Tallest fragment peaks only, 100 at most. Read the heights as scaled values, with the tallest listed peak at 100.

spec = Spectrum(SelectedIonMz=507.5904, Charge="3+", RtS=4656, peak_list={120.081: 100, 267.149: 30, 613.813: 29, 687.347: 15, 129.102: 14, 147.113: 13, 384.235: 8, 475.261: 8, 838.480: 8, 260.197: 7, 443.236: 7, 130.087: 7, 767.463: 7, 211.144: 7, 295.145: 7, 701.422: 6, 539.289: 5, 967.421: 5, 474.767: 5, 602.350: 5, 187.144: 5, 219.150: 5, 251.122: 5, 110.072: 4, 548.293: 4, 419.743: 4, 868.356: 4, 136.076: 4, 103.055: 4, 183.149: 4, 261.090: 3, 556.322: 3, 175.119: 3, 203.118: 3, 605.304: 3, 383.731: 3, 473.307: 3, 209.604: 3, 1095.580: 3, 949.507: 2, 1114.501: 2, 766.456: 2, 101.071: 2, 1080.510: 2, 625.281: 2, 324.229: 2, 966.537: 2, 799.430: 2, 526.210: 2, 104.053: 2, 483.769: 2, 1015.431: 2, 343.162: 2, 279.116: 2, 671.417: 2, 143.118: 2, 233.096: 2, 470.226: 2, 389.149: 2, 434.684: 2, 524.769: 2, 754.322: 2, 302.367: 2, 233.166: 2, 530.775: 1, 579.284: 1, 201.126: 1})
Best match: FFMEQHVENVLK
Reliability: confident, 98%
Modified residues: none
Mass error: +0.0 ppm
Explained intensity: 74%
Bonds covered: 10 of 11
Measured neutral mass: 1519.749 Da
What each peak is:
imm(Q)	101.071
imm(M)	104.053
imm(H)	110.072
imm(F)	120.081
y1-H2O	129.102
y1-NH3	130.087
y1	147.113
int(ME-CO)	233.096
int(FM-CO)	251.122
y2	260.197
int(ME)	261.090
a2	267.149
int(FM)	279.116
b2	295.145
int(VEN)	343.162
int(MEQ)	389.149
y7 2+	419.743
y4	473.307
y8-H2O 2+	474.767
y8-NH3 2+	475.261
y8 2+	483.769
int(MEQH)	526.210
y9-H2O 2+	539.289
y9 2+	548.293
y5	602.350
y10-NH3 2+	605.304
y10 2+	613.813
y11 2+	687.347
y6	701.422
y7	838.480
y8-NH3	949.507
y8	966.537
y9	1095.580

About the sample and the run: This sample is of Homo sapiens origin. Experimental condition: material: cultured breast cancer cells. The proteins had been digested by trypsin. Fragmentation | HCD.